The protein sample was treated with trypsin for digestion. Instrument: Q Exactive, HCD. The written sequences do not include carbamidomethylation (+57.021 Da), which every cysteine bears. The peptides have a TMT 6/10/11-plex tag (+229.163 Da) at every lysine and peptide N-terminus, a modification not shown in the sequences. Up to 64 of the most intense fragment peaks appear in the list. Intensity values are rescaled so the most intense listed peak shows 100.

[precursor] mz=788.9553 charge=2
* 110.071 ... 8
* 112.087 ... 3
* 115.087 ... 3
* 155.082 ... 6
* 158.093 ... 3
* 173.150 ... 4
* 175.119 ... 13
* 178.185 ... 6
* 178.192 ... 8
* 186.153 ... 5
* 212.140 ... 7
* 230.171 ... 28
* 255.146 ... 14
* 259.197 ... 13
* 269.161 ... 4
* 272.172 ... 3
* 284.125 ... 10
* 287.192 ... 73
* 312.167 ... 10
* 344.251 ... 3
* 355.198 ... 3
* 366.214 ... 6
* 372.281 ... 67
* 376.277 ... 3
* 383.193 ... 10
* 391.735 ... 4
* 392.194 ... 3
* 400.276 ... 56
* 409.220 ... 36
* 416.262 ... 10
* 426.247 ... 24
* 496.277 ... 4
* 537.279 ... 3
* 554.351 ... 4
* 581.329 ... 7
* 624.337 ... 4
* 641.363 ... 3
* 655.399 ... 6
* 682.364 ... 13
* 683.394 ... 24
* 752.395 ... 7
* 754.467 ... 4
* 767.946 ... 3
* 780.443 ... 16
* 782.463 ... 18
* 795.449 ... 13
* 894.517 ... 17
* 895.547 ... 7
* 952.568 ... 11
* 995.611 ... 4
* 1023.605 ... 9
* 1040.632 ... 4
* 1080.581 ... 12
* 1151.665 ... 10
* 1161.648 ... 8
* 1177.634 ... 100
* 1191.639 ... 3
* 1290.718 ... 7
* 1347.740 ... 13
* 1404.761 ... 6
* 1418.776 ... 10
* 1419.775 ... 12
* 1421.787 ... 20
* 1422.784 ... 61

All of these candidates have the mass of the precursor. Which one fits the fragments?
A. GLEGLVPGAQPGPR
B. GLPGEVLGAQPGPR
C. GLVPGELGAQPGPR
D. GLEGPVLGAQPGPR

B

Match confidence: 0.99
Fragment matches:
mz,ion
1177.634,y_12
287.192,b_1
372.281,a_2
400.276,b_2
409.220,y_4-NH3
230.171,cleaved tag
683.394,b_5
426.247,y_4
782.463,b_6
894.517,y_9
780.443,precursor-NH3^2
255.146,y_2-NH3
175.119,y_1
682.364,y_7
795.449,y_8
259.197,a_1
1080.581,y_11
952.568,b_8
284.125,internal PGE
383.193,internal PGEV
1151.665,b_10
312.167,y_3-NH3
1023.605,b_9
1290.718,y_13
895.547,b_7
655.399,a_5
155.082,internal PG
496.277,internal PGEVL
995.611,a_9
554.351,b_4
754.467,a_6
272.172,y_2
158.093,y_1-NH3
112.087,immonium R-NH3
537.279,y_5-NH3